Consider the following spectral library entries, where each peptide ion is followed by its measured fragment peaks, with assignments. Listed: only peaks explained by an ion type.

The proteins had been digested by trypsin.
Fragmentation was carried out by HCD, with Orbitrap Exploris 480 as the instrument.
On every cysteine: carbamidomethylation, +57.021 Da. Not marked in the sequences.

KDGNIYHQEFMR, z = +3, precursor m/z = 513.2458
110.071=1000 <H immonium>
120.081=329 <F immonium>
136.076=288 <Y immonium>
175.119=275 <y(1)>
226.119=279 <b(2)-H2O>
287.099=168 <int(DGN)>
301.130=68 <int(YH)>
424.198=133 <y(6)^2+>
453.228=98 <y(3)>
497.211=65 <y(7)-NH3^2+>
582.270=149 <y(4)>
647.802=70 <y(10)^2+>
705.316=109 <y(11)^2+>
710.329=339 <y(5)>
847.388=316 <y(6)>
1010.452=227 <y(7)>
Confidence in the match: firm, 99%